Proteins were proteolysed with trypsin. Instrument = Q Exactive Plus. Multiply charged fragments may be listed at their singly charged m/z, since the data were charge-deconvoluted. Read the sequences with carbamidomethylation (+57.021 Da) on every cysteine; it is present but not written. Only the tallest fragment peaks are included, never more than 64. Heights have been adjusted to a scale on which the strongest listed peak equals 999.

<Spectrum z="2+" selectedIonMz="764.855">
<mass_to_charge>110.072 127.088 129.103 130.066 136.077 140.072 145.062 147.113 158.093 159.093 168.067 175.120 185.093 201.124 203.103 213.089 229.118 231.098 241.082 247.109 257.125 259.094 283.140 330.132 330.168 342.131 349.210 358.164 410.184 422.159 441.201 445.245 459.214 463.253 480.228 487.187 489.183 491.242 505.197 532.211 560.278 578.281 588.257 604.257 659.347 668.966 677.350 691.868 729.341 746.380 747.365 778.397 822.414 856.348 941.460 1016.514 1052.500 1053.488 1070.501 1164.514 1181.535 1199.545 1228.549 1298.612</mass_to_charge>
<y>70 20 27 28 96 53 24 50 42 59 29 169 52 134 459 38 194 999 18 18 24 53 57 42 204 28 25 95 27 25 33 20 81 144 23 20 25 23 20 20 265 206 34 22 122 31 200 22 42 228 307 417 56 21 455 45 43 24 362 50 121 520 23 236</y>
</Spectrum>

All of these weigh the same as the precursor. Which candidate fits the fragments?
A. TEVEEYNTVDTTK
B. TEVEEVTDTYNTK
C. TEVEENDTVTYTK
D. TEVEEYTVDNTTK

D
b and y ions matched: 11 for A, 9 for B, 9 for C and 14 for D.

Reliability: 0.99
Fragment matches: 129.10 y1-H2O, 136.08 Y immonium, 147.11 y1, 201.12 TV internal, 203.10 a2, 213.09 b2-H2O, 229.12 EV internal, 231.10 b2, 241.08 EE-H2O internal, 259.09 EE internal, 330.17 b3, 349.21 y3, 358.16 EVE internal, 422.16 EEY internal, 441.20 b4-H2O, 445.25 y4-H2O, 459.21 b4, 463.25 y4, 578.28 y5, 588.26 b5, 677.35 y6, 778.40 y7, 941.46 y8, 1052.50 y9-H2O, 1053.49 y9-NH3, 1070.50 y9, 1181.54 y10-H2O, 1199.55 y10, 1298.61 y11